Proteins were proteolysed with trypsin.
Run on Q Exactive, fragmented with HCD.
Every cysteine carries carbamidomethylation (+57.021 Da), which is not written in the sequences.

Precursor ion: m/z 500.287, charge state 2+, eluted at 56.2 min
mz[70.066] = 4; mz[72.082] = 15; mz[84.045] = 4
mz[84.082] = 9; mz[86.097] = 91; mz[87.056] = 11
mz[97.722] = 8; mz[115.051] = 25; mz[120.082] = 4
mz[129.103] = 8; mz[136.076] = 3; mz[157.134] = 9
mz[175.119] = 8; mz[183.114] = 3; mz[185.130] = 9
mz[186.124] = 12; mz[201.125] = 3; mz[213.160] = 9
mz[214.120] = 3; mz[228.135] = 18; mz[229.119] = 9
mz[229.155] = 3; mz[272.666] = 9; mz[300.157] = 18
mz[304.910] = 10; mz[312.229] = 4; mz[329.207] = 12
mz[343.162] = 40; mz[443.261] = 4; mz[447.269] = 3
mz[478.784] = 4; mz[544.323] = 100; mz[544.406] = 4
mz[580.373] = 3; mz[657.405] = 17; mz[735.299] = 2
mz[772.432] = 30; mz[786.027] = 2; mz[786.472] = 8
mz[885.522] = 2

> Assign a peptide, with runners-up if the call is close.
* [Carbamyl]-ALDLPSGKR: 90%

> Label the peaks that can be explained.
175.12 → y1
447.27 → y4
544.32 → y5
272.67 → y5^2+
657.41 → y6
329.21 → y6^2+
772.43 → y7
885.52 → y8
443.26 → y8^2+
115.05 → b1
228.14 → b2
343.16 → b3
87.06 → a1
186.12 → internal GK
201.13 → internal LD-CO
229.12 → internal LD
70.07 → imm. P
84.08 → imm. K-NH3
86.10 → imm. L/I

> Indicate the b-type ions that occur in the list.
b1, b2 and b3.

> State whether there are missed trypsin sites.
Missed after K8; count 1.

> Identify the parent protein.
Thioredoxin domain-containing protein (NEMVEDRAFT_v1g234225, A7RMT9), residues 207 to 215.